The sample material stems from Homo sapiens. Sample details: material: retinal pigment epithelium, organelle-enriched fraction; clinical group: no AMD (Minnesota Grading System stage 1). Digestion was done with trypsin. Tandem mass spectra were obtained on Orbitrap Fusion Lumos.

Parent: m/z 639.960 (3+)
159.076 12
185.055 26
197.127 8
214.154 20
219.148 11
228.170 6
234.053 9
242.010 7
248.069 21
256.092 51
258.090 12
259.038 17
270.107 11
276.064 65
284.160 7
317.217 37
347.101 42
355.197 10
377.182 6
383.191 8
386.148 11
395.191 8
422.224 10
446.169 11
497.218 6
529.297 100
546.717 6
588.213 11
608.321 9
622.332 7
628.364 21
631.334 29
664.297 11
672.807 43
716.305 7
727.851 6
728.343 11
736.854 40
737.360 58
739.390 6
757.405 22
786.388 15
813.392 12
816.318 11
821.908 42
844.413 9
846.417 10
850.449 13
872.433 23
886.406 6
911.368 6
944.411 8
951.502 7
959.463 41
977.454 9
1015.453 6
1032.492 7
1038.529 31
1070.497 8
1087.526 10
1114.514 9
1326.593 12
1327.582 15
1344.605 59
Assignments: 317.217: y3; 529.297: y5; 628.364: y6; 757.405: y7; 872.433: y8; 959.463: y9; 1087.526: y10; 1344.605: y12; 672.807: y12++; 736.854: y13++; 786.388: y14++; 821.908: y15++; 276.064: b2; 347.101: b3; 446.169: b4; 739.390: y7-H2O; 1070.497: y10-NH3; 1326.593: y12-H2O; 1327.582: y12-NH3; 664.297: y12-NH3++; 727.851: y13-H2O++; 728.343: y13-NH3++; 813.392: y15-NH3++; 248.069: a2; 197.127: int. VP; 228.170: int. VK; 258.090: int. PC(+57.02); 270.107: int. PDG; 383.191: int. PDGI; 386.148: int. PC(+57.02)Q; 737.360: y13++ isotope
Peptide call: DC(+57.02)AVKPC(+57.02)QSDEVPDGIK (near certain)
Formula: C78H128N22O30S2
Calculated monoisotopic mass: 1916.8608 Da
Matched intensity: 66%
Backbone bonds with an ion: 11 of 16
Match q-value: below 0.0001
Source protein: ERO1-like protein alpha (ERO1A, Q96HE7)
Protein positions: 98-114
Species: Homo sapiens
Residues whose order the peaks leave open: D1-C2, P6-C7, P13-D14, G15-K17